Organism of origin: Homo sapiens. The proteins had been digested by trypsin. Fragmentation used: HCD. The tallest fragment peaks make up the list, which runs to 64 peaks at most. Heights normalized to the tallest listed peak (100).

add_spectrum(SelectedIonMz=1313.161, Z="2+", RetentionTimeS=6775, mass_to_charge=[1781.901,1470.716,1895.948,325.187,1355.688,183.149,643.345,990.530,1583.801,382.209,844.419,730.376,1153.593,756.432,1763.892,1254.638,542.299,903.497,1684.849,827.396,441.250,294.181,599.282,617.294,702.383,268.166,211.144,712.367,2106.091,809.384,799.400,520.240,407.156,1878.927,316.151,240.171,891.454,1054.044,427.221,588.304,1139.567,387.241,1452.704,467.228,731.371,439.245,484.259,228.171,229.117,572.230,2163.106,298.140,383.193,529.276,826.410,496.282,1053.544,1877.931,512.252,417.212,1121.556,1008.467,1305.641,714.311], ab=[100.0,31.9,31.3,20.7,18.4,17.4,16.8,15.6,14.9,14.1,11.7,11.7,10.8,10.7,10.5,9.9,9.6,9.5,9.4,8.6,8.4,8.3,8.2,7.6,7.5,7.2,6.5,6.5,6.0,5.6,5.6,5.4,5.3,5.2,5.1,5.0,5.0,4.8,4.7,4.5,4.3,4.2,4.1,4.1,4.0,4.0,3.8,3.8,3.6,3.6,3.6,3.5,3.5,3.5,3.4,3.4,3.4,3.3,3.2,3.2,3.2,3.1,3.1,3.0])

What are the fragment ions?
294.181 (y2) | 441.250 (y3) | 542.299 (y4) | 643.345 (y5) | 756.432 (y6) | 903.497 (y7) | 990.530 (y8) | 1153.593 (y9) | 1254.638 (y10) | 1355.688 (y11) | 1470.716 (y12) | 1583.801 (y13) | 1684.849 (y14) | 1781.901 (y15) | 891.454 (y15 2+) | 1895.948 (y16) | 2106.091 (y18) | 1053.544 (y18 2+) | 2163.106 (y19) | 229.117 (b2) | 316.151 (b3) | 520.240 (b5) | 617.294 (b6) | 730.376 (b7) | 844.419 (b8) | 1452.704 (y12-H2O) | 1763.892 (y15-H2O) | 1877.931 (y16-H2O) | 1878.927 (y16-NH3) | 298.140 (b3-H2O) | 599.282 (b6-H2O) | 712.367 (b7-H2O) | 826.410 (b8-H2O) | 827.396 (b8-NH3) | 702.383 (a7) | 183.149 (int. PI-CO) | 211.144 (int. PI) | 268.166 (int. GPI) | 325.187 (int. PIN) | 382.209 (int. GPIN) | 407.156 (int. DSFG) | 427.221 (int. PTLN(deam)) | 1054.044 (y18 2+ M+1)

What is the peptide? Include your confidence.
{"LDSFGPINPTLN(deam)TTYSFLTTFFK": 0.99}

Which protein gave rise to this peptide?
Beta-hexosaminidase subunit beta (HEXB, P07686), residues 316 to 338.

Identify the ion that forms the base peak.
m/z 1781.901, ion y15, the last 15 residues (PTLNTTYSFLTTFFK), charge 1+.

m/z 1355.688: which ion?
The signal at m/z 1355.688 is annotated y11: the last 11 residues (TTYSFLTTFFK), charge 1+.

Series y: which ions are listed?
y2, y3, y4, y5, y6, y7, y8, y9, y10, y11, y12, y13, y14, y15, y16, y18 and y19.